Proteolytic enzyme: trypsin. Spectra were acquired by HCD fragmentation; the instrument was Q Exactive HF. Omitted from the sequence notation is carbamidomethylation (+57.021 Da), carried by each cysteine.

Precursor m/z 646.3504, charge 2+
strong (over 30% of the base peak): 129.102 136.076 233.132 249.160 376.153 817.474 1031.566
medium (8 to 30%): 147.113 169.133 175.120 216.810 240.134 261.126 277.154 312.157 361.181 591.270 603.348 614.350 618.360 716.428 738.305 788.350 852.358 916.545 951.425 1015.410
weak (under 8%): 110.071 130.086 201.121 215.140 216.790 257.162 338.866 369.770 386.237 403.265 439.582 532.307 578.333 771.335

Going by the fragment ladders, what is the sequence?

The precursor is at m/z 646.3504, its charge is 2+, and its neutral mass is 1290.686 Da.

y series | from C-terminus | start H2O + H+ (19.018):
y1 147.113: +128.095 = K
y3 403.265: +256.152 = a mass that would fit K + Q
y4 532.307: +129.042 = E
y5 603.348: +71.041 = A
y6 716.428: +113.080 = L/I
y7 817.474: +101.046 = T
y8 916.545: +99.071 = V
y9 1031.566: +115.021 = D
From the last y ion up to MH+: 260.13 = a mass that would fit L/I + M(+15.99), or P + Y

The b series is read from the N-terminus and starts from a proton (1.007):
b2 261.126: +260.119 = a mass that would fit L/I + M(+15.99), or P + Y
b3 376.153: +115.027 = D

These singly charged ions give only part of the sequence: [gap 260.119]DVTLAE[gap 256.152]K. Mass does not tell L from I, so L stands for either.

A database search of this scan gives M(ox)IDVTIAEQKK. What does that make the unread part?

- M(ox)I: calculated 260.119, observed 260.119
- QK: calculated 256.154, observed 256.152
Peptide mass: 1290.685 Da (calculated).

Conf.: high
Ion assignments: 129.102 (y1-H2O), 130.086 (y1-NH3), 147.113 (y1), 233.132 (a2), 261.126 (b2), 312.157 (b3-CH4SO), 376.153 (b3), 386.237 (y3-NH3), 403.265 (y3), 532.307 (y4), 603.348 (y5), 614.350 (prec-CH4SO^2), 716.428 (y6), 817.474 (y7), 916.545 (y8), 1031.566 (y9)